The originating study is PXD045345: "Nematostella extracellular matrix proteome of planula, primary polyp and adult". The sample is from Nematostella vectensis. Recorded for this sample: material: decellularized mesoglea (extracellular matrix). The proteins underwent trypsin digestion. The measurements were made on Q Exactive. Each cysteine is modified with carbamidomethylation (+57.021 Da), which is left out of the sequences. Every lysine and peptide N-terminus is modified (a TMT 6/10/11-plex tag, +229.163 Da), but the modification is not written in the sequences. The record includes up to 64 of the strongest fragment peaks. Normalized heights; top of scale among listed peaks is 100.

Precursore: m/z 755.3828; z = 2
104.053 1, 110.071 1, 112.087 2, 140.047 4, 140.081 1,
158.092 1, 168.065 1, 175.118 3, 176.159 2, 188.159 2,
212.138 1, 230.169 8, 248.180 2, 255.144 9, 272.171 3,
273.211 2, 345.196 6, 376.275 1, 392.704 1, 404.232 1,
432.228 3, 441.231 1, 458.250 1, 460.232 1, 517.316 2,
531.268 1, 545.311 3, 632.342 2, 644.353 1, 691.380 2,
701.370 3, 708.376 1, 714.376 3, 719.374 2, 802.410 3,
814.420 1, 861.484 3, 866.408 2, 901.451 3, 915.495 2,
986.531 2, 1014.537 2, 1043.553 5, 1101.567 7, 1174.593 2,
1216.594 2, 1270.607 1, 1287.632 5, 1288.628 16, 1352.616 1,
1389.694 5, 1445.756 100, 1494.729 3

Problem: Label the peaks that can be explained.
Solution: 175.118 is y1; 272.171 is y2; 460.232 is y4; 531.268 is y5; 644.353 is y6; 345.196 is b1; 432.228 is b2; 545.311 is b3; 632.342 is b4; 719.374 is b5; 866.408 is b6; 158.092 is y1-NH3; 255.144 is y2-NH3; 814.420 is y8-CH4SO; 901.451 is y9-CH4SO; 1014.537 is y10-CH4SO; 1101.567 is y11-CH4SO; 701.370 is b5-H2O; 802.410 is b6-CH4SO; 915.495 is b7-CH4SO; 986.531 is b8-CH4SO; 1043.553 is b9-CH4SO; 1174.593 is b10-CH4SO; 404.232 is a2; 517.316 is a3; 691.380 is a5; 104.053 is immonium M; 112.087 is immonium R-NH3; 230.169 is cleaved tag

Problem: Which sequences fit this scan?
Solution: DSLSSM(ox)IAGMPR (99%)

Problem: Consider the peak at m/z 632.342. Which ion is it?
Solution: That's b4 at m/z 632.342, in other words the first 4 residues (DSLS), charge 1+.

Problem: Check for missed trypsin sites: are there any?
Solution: No missed sites.